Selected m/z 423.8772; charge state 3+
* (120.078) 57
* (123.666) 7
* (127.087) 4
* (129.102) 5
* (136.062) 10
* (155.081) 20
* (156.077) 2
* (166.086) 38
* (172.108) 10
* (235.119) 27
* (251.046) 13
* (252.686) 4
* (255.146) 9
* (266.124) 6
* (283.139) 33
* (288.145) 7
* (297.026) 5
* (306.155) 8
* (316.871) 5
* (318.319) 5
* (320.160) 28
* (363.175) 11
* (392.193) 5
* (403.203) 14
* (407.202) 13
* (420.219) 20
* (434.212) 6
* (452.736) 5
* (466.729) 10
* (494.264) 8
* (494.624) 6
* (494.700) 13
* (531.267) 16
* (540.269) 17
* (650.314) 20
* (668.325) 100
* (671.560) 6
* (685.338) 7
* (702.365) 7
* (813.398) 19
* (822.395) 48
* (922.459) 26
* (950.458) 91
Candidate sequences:
1. HPAPHQPGQPGF (99%)
Mods: none
Chemical formula: C58H80N18O15
Theoretical neutral mass: 1268.6051 Da
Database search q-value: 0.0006
Protein match: Transducin-like enhancer protein 3 (TLE3, Q04726)
Species: Homo sapiens
Order taken from the database: H1-P2, P7-G8, P10-G11
Fragment matches:
166.086: y1 +F
320.160: y3 +PG
434.212: y8^2
235.119: b2 +HP
306.155: b3 +A
540.269: b5 +PH
668.325: b6 +Q
822.395: b8 +PG
950.458: b9 +Q
288.145: b3-18
650.314: b6-18
466.729: b9-18^2
922.459: a9
127.087: PG-28 internal
155.081: PG internal
266.124: HQ internal
283.139: QPG internal
363.175: PHQ internal
531.267: PAPHQ internal

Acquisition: The sample was prepared from Homo sapiens. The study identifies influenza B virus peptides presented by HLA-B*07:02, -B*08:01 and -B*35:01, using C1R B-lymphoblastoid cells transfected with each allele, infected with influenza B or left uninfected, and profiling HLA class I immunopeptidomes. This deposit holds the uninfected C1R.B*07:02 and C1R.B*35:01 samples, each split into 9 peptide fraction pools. The sample: strain: C1R.B*35:01; material: B-lymphoblastoid cells; genotype: transfected with HLA-B*35:01; treatment: uninfected; extract: HLA class I peptides immunopurified with W6/32 antibody; fraction: pool 1. A protease was not used on the sample before the peptides were measured. The experiment used Q Exactive as its mass spectrometer.